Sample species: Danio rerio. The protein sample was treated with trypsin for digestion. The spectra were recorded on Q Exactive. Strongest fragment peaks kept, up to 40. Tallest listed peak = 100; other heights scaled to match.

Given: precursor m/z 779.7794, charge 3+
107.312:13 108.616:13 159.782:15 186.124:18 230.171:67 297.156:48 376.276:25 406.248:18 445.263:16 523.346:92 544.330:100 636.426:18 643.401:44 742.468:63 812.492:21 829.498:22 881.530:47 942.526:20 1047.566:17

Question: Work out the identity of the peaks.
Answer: 376.276 y1 +K(+229.16); 523.346 y2 +F; 636.426 y3 +I; 881.530 y6 +GST; 445.263 b3 +(+229.16)-SAG; 544.330 b4 +V; 643.401 b5 +V; 742.468 b6 +V; 829.498 b7 +S; 1047.566 b9 +MS; 942.526 b8-H2O; 297.156 int PAQ; 230.171 cleaved tag

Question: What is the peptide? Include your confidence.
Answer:
1) (+229.16)-SAGVVVSMSPAQLGSTIFK(+229.16), 0.99

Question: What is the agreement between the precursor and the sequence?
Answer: The theoretical value, m/z 779.7799, yields a relative error of -0.7 ppm.

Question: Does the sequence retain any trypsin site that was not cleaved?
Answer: No.

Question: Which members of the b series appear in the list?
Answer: b3, b4, b5, b6, b7 and b9.

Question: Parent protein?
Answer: Succinate--CoA ligase [ADP/GDP-forming] subunit alpha, mitochondrial (suclg1, Q66I58), residues 298 to 316.